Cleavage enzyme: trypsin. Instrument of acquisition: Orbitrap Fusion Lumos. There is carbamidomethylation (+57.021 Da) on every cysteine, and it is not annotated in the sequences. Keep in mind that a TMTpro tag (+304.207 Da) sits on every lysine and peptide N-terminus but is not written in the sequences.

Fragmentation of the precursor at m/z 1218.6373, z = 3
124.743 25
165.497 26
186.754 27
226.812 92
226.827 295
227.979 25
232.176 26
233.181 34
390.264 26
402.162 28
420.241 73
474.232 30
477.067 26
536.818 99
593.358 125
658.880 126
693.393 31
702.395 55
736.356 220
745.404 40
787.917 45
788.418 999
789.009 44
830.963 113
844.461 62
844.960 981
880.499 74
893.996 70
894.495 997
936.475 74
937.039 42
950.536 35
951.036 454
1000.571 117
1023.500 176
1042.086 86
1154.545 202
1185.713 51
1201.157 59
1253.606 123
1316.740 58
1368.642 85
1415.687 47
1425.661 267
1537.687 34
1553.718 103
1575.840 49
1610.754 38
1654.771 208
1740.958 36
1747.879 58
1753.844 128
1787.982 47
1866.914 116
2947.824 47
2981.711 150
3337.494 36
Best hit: DKGYLMSGDLVIVTQGDVMSTVGSTNTTR
P(correct): 99%
Chemical formula: C143[13C]14H263N37[15N]4O53S2 | Calculated monoisotopic mass: 3652.8937 Da | Precursor error: -1.0 ppm | Intensity explained: 80% | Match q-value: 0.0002 | Residues whose order the peaks leave open: K2-Y4, G8-D9, T21-V22, G23-R29
Peaks accounted for:
124.743 25 ?
165.497 26 ?
186.754 27 ?
226.812 92 ?
226.827 295 ?
227.979 25 ?
232.176 26 ?
233.181 34 ?
390.264 26 ?
402.162 28 TQGD internal
420.241 73 b1
474.232 30 y4-NH3
477.067 26 ?
536.818 99 b4++
593.358 125 b5++
658.880 126 b6++
693.393 31 b7-H2O++
702.395 55 b7++
736.356 220 y7
745.404 40 ?
787.917 45 ?
788.418 999 b9++
789.009 44 ?
830.963 113 ?
844.461 62 ?
844.960 981 b10++
880.499 74 ?
893.996 70 ?
894.495 997 b11++
936.475 74 y9
937.039 42 ?
950.536 35 ?
951.036 454 b12++
1000.571 117 b13++
1023.500 176 y10
1042.086 86 b14-H2O++
1154.545 202 y11
1185.713 51 b5
1201.157 59 b17++
1253.606 123 y12
1316.740 58 b6
1368.642 85 y13
1415.687 47 ?
1425.661 267 y14
1537.687 34 ?
1553.718 103 y15
1575.840 49 b9
1610.754 38 ?
1654.771 208 y16
1740.958 36 ?
1747.879 58 ?
1753.844 128 y17
1787.982 47 b11
1866.914 116 y18
2947.824 47 ?
2981.711 150 ?
3337.494 36 ?